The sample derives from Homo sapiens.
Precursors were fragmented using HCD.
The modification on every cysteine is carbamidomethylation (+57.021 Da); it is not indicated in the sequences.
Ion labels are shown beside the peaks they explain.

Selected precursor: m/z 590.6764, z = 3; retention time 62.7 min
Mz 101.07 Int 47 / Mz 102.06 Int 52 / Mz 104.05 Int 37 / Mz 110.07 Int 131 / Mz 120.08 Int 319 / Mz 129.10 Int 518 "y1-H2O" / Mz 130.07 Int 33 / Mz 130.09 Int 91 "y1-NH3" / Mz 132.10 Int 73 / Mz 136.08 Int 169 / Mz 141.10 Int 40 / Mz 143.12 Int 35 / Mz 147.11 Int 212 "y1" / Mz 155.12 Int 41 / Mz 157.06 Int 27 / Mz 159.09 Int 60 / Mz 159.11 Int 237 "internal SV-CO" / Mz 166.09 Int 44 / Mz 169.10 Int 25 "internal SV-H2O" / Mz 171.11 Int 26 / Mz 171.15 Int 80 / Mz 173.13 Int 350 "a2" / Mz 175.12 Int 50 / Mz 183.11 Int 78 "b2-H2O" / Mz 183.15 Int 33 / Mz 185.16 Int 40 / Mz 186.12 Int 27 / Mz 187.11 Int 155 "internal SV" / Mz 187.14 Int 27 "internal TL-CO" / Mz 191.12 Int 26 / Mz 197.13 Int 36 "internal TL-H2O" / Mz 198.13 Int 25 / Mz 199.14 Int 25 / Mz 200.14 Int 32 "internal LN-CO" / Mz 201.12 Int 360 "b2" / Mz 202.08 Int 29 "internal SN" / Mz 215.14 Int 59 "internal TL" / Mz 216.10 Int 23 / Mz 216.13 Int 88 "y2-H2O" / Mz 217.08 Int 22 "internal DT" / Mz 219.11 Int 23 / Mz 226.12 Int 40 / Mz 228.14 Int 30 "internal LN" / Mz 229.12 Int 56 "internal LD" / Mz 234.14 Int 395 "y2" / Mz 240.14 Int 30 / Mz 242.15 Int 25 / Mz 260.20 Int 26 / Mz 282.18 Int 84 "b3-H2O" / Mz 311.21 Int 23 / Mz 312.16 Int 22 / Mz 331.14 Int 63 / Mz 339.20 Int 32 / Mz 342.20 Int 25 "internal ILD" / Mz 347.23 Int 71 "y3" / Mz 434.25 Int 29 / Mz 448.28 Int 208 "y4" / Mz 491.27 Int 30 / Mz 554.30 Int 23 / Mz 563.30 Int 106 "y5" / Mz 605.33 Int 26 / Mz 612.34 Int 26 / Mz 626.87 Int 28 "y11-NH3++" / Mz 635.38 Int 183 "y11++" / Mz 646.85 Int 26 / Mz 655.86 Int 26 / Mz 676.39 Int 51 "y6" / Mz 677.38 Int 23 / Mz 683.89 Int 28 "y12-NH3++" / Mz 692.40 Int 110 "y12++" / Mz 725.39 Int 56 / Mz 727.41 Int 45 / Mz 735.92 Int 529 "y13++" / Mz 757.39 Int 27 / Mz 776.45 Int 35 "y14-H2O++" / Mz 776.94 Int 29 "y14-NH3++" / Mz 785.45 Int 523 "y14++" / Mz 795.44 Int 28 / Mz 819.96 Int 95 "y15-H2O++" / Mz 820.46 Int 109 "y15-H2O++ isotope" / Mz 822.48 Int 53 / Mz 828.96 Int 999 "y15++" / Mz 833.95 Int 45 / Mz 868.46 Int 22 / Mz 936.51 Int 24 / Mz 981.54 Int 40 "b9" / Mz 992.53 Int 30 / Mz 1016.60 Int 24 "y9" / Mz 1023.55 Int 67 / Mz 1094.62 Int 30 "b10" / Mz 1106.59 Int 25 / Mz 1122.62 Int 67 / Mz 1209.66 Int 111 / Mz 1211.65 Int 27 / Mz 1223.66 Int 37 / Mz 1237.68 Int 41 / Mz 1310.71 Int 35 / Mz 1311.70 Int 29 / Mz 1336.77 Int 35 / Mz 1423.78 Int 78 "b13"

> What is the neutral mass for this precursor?
Neutral mass: 1769.007 Da; formula: (m/z − 1.00728) × 3.

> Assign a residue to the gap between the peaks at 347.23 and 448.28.
Spacing 101.05 -> threonine (T), residue mass 101.05.

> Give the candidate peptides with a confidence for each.
ISVSNPRLNILDTLSK - almost certain

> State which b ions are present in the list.
b2, b9, b10 and b13.

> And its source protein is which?
26S proteasome non-ATPase regulatory subunit 2 (PSMD2, Q13200), residues 697 to 712.